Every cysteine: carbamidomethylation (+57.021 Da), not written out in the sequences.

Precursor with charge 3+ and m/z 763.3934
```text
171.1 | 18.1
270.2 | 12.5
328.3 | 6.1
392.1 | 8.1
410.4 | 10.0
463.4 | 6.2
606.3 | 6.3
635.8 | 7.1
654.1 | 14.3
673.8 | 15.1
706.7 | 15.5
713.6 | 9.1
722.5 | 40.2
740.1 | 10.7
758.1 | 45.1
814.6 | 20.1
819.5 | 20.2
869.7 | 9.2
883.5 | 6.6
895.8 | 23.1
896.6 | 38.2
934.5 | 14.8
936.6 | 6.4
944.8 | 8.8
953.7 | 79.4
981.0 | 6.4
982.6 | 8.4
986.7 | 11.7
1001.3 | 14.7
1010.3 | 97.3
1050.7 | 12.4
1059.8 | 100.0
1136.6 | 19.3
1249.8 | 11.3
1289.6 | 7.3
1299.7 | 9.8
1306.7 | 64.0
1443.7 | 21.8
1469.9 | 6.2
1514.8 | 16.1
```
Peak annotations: {"606.3": "y5", "819.5": "y7 +GR", "410.4": "y7^2", "934.5": "y8 +D", "1136.6": "y10 +SD", "1249.8": "y11 +L", "1306.7": "y12 +G", "654.1": "y12^2", "1443.7": "y13 +H", "722.5": "y13^2", "1514.8": "y14 +A", "758.1": "y14^2", "814.6": "y15^2 +L", "895.8": "y16^2 +Y", "953.7": "y17^2 +D", "1010.3": "y18^2 +L", "673.8": "y18^3", "1059.8": "y19^2 +V", "706.7": "y19^3", "740.1": "y20^3 +V", "171.1": "b2 +AV", "270.2": "b3 +V", "982.6": "b9", "1469.9": "b14", "1289.6": "y12-17", "713.6": "y13-18^2", "1001.3": "y18-18^2", "1050.7": "y19-18^2"}
Assignment: AVVLDYLAHGLSDDGRPQYAK
P(correct): 99%
Modifications: none | Formula: C102H158N28O32 | Theoretical neutral mass: 2287.1597 Da | Mass error: -0.6 ppm | Explained intensity: 85% | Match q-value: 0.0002 | Measured neutral mass: 2287.158 Da | Residues whose order the peaks leave open: S12-D13, G15-R16, P17-K21

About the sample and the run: Sample details: run type: fraction series; organism: Candidatus Nanohaloarchaeum antarcticus with Halorubrum lacusprofundi (enrichment co-culture); material: cells (whole cell protein extract); extract: SDS-PAGE gel slice, in-gel trypsin digest; fraction: gel slice below 52 kDa. Proteolysis was carried out with trypsin. MS instrument: Orbitrap Fusion Lumos. Fragment m/z values are accurate only to about 0.5.